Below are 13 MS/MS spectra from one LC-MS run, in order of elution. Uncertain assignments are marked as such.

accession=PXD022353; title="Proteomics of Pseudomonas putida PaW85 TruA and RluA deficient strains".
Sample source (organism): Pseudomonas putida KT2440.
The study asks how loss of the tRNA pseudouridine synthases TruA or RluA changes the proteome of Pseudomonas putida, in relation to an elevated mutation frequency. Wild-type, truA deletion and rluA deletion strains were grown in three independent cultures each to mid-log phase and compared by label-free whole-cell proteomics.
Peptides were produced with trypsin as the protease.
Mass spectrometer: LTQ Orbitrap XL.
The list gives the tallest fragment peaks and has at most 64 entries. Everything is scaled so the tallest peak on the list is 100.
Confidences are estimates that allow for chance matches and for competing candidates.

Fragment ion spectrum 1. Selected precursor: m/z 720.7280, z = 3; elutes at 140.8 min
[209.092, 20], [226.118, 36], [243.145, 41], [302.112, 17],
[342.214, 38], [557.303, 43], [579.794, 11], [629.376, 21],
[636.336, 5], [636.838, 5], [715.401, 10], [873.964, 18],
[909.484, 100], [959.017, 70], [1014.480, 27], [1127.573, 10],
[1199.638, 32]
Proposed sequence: NKVATTGDDAREGLTAIISVK at M+1
Assignment confidence: 60%
Neutral mass: 2159.162 Da (M+1 peak)
Identified fragments:
y18^2: 909.484
y19^2: 959.017
b2: 243.145
b3: 342.214
b2-NH3: 226.118
y12^2: 629.376
y17^2: 873.964

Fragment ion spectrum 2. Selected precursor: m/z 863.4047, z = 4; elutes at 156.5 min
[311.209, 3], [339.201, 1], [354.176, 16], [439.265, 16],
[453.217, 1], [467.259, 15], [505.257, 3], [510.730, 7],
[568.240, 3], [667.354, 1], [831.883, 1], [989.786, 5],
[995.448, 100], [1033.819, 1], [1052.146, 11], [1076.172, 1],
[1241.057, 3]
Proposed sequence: AGPAGIPTQTAFSQSTRWETLDDDREN(deam)GC(cam)IR
Assignment confidence: 55%
Neutral mass: 3449.590 Da
Identified fragments:
y25^3: 995.448
b5: 354.176
a6: 439.265
b6: 467.259
y27^3: 1052.146
y8^2: 510.730
y4: 505.257
y9^2: 568.240
y7^2: 453.217
internal-PAGI: 339.201

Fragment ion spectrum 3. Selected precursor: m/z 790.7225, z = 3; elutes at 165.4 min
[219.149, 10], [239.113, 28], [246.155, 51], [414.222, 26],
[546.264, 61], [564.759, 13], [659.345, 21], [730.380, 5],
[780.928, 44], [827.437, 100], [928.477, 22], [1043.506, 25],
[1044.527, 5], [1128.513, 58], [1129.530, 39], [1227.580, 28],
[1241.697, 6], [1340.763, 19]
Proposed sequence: VFEAMGHGALDVVDTPALGAGDAR at M+1
Assignment confidence: 90%
Formula: C102H161N29O34S | Source protein: Protein-glutamate methylesterase/protein-glutamine glutaminase of group 3 operon (cheB3, Q88MS5) | Location: 90-113 | Neutral mass: 2369.146 Da (M+1 peak)
Identified fragments:
y9: 827.437
y6: 546.264
b11: 1128.513
y2: 246.155
b12: 1227.580
y9^2: 414.222
y11: 1043.506
y10: 928.477
y7: 659.345
b11^2: 564.759
a2: 219.149
y8: 730.380

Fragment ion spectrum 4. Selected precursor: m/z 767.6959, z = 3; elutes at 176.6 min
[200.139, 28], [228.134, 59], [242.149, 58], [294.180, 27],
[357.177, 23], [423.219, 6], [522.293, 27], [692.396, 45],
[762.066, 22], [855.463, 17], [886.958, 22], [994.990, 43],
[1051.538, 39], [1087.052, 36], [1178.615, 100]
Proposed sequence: LQVQTLDENC(cam)DEYGIVEFK at M+1
Assignment confidence: 85%
Formula: C100H154N24O36S | Source protein: 3-isopropylmalate dehydratase large subunit (leuC, Q88LE8) | Location: 86-104 | Neutral mass: 2300.066 Da (M+1 peak)
Identified fragments:
b2: 242.149
y6: 692.396
y2: 294.180
y4: 522.293
y7: 855.463
y3: 423.219

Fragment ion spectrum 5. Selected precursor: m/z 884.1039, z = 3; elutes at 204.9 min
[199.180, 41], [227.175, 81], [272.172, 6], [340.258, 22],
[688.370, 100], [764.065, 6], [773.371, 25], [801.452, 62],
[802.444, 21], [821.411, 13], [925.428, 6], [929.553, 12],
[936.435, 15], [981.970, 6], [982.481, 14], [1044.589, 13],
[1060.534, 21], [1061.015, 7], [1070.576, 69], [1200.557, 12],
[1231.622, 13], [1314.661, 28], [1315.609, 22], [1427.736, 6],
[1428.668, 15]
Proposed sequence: GMGN(deam)GDNFKHLYSLADKLGAAVGASR
Assignment confidence: 40%
Other contenders: GMGNGDN(deam)FKHLYSLADKLGAAVGASR (5%)
Same sequence; the site is what is uncertain.
Neutral mass: 2649.290 Da
Identified fragments, taking the likeliest candidate:
y8: 688.370
y9: 801.452
y24^2: 1231.622
y11: 1044.589
y10: 929.553
b18^2: 981.970
b17^2: 925.428

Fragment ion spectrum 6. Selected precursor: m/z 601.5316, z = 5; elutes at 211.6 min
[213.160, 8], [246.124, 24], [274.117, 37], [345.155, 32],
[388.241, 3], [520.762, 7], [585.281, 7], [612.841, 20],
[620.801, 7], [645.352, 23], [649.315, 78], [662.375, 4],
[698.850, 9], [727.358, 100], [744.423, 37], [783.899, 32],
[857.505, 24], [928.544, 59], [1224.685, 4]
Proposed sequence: VIEASSGKLPLEVLLGVGAESEAHIDGRR at M+1
Assignment confidence: 90%
Formula: C130H220N38O43 | Source protein: Protein CobW (cobW, Q88H57) | Location: 214-242 | Neutral mass: 3002.622 Da (M+1 peak)
Identified fragments:
y14^2: 727.358
y12^2: 649.315
y21^3: 744.423
y15^2: 783.899
b12^2: 612.841
y13^2: 698.850
b2: 213.160
y11^2: 620.801
y10^2: 585.281
y9^2: 520.762
b12: 1224.685
b13^2: 662.375
y3: 388.241

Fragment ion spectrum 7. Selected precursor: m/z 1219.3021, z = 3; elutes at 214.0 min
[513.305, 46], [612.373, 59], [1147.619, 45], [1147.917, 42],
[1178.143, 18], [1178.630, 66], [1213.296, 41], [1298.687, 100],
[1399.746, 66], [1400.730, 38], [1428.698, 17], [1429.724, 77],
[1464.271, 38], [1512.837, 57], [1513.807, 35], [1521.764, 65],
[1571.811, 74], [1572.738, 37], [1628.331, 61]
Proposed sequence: VDGKLVDAC(cam)DLISNDATLQIITPKDEEGLEIIR at M+2
Assignment confidence: 60%
Neutral mass: 3654.884 Da (M+2 peak)
Identified fragments:
y11: 1298.687
b22^2: 1178.630
y12: 1399.746
y27^2: 1521.764
b6: 612.373
y13: 1512.837
b5: 513.305
y26^2: 1464.271
y21^2: 1178.143

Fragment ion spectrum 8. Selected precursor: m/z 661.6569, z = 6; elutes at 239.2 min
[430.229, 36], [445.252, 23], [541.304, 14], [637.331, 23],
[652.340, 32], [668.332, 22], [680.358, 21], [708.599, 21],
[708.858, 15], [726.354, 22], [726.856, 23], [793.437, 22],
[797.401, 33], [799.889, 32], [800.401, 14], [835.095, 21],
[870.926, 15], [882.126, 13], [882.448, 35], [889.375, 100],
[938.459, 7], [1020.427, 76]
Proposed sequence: GFRYSYDMLGEAALTEHDAQKYLASYEQAIHSIGK at M+2
Assignment confidence: 60%
Neutral mass: 3963.898 Da (M+2 peak)
Identified fragments:
b7: 889.375
b8: 1020.427
y12^2: 652.340
y5: 541.304
y24^3: 882.126

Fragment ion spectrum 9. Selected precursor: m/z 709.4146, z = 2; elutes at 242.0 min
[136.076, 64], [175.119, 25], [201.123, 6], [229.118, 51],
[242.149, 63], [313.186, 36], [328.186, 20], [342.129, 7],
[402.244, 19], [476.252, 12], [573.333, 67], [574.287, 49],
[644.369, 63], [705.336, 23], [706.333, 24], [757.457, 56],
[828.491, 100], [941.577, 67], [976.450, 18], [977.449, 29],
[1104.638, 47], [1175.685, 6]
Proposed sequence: GALAYLALAGELVR at M+1
Assignment confidence: 99%
Formula: C65H109N17O18 | Source protein: Uncharacterized protein PP_0002 (PP_0002, P0A149) | Location: 238-251 | Neutral mass: 1416.815 Da (M+1 peak)
Identified fragments:
y8: 828.491
y9: 941.577
y5: 573.333
Imm-Y: 136.076
b3: 242.149
y6: 644.369
y7: 757.457
y10: 1104.638
b4: 313.186
y1: 175.119
b5: 476.252
y11: 1175.685

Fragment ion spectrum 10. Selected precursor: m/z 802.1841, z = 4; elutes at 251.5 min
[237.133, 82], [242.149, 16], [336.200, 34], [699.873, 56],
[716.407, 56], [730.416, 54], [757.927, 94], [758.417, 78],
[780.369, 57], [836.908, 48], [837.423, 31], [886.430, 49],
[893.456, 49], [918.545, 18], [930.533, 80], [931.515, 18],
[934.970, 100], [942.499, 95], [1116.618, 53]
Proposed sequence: VHVIDPLRDLVGAEYAGPANWTLWAALQK at M+2
Assignment confidence: 90%
Formula: C149H227N39O40 | Source protein: 3,4-dihydroxy-2-butanone 4-phosphate synthase (ribAB-II, Q88GB1) | Location: 253-281 | Neutral mass: 3204.707 Da (M+2 peak)
Identified fragments:
b14^2: 757.927
b2: 237.133
y8: 930.533
y6: 716.407
y12^2: 699.873
y9: 1116.618
y15-NH3^2: 836.908
b3: 336.200
internal-LQ: 242.149

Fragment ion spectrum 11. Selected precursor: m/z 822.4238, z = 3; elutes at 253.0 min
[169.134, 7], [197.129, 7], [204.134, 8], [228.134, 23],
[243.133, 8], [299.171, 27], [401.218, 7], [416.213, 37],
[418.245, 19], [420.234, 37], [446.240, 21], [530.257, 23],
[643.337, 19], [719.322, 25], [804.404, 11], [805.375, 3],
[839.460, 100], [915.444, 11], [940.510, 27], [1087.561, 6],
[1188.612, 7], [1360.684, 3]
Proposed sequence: AGVAFPTYLEDLTFTPVINPN(deam)GK
Assignment confidence: 98%
Formula: C115H173N25O35 | Source protein: Motility protein fimV (fimV, Q88LE1) | Location: 70-92 | Neutral mass: 2464.250 Da
Identified fragments:
y8: 839.460
y4: 416.213
y8^2: 420.234
b4: 299.171
y9: 940.510
internal-PTYLED: 719.322
y5: 530.257
b3: 228.134
b5: 446.240
y6: 643.337
a5: 418.245
internal-LE: 243.133
y2: 204.134
internal-PV: 197.129
internal-PV-CO: 169.134
y11: 1188.612
b13-H2O: 1360.684

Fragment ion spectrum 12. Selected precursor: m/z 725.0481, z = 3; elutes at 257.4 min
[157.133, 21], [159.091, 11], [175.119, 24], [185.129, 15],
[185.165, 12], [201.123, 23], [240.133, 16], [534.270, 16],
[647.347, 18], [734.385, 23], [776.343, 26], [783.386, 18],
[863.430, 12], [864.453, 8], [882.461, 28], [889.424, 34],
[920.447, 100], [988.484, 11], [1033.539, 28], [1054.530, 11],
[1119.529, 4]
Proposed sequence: GTVPVLDTGAEVLGESLDIMR at M+1
Assignment confidence: 90%
Formula: C93H158N24O33S | Source protein: Glutathione S-transferase family protein (PP_2023, Q88LB2) | Location: 49-69 | Neutral mass: 2172.122 Da (M+1 peak)
Identified fragments:
y8: 920.447
y9: 1033.539
y1: 175.119
internal-TV: 201.123
y6: 734.385
y5: 647.347
b3-H2O: 240.133
y4: 534.270
y7: 863.430

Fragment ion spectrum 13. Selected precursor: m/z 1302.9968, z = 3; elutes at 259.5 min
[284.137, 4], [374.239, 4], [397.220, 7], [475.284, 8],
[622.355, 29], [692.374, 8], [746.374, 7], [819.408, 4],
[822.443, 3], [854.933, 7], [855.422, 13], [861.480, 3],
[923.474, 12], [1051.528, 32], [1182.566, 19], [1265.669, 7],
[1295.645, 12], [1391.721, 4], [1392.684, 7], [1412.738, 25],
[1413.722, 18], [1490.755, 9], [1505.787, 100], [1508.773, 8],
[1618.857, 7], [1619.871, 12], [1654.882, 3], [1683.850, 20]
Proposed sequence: QFPDISLNDTLFVFALEAEAGDVFTEVNTVFTGIGK at M+2
Assignment confidence: 60%
Neutral mass: 3905.969 Da (M+2 peak)
Identified fragments:
y6: 622.355
y13: 1412.738
y16: 1683.850
b13: 1490.755
y5: 475.284
y12: 1265.669
y4: 374.239